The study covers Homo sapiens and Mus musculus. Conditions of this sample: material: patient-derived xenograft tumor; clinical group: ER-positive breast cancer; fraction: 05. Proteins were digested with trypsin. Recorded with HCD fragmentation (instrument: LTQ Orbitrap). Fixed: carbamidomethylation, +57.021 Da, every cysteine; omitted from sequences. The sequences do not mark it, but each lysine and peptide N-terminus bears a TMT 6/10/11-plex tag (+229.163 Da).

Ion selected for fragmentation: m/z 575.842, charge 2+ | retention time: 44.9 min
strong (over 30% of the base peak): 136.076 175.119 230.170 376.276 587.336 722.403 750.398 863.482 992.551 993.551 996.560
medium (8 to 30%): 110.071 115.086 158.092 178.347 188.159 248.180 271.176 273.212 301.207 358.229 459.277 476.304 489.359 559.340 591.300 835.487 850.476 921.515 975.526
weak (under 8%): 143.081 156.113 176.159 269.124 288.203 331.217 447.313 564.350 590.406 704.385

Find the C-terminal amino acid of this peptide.
Arginine [R].

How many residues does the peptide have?
A total of 8 residues.

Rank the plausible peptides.
- AGTQYLLR (secure, 99%)

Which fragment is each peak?
136.076 is Imm-Y; 158.092 is y1-NH3+; 175.119 is y1+; 230.170 is intact tag; 271.176 is y2-NH3+; 273.212 is a1+; 288.203 is y2+; 301.207 is b1+; 358.229 is b2+; 459.277 is b3+; 559.340 is a4+; 564.350 is y4+; 587.336 is b4+; 722.403 is a5+; 750.398 is b5+; 835.487 is a6+; 850.476 is y7+; 863.482 is b6+